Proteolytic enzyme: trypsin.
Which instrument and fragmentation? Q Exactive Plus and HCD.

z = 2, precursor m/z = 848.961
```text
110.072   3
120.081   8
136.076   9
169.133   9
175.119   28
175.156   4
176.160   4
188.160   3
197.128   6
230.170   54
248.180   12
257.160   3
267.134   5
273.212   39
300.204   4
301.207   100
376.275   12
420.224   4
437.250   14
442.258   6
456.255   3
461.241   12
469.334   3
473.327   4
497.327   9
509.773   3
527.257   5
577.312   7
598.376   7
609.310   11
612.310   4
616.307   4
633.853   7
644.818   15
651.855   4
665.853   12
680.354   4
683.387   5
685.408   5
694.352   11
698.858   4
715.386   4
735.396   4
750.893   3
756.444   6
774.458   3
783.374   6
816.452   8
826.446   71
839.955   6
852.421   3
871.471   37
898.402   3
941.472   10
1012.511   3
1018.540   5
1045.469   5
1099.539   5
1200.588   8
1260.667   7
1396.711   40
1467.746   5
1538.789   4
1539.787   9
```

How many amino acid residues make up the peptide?
13 residues.

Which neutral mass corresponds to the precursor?
1695.907 Da, where the mass equals 2 times (m/z − 1.00728).

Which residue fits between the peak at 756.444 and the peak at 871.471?
Observed 115.027, residue mass 115.027, matched to asparagine (N) with deamidation.

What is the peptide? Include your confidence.
[TMT6plex]-APVTSAN[Deamidated]FLEYVR - 99%

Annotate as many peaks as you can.
120.081 [immonium F], 136.076 [immonium Y], 169.133 [int. PV-CO], 175.119 [y1], 197.128 [int. PV], 230.170 [cleaved tag], 257.160 [y2-NH3], 273.212 [a1], 301.207 [b1], 420.224 [y3-NH3], 437.250 [y3], 469.334 [a3], 497.327 [b3], 598.376 [b4], 685.408 [b5], 698.858 [y12^2], 756.444 [b6], 826.446 [y6], 839.955 [prec-H2O^2], 871.471 [b7], 941.472 [y7], 1012.511 [y8], 1018.540 [b8], 1099.539 [y9], 1200.588 [y10], 1260.667 [b10], 1396.711 [y12]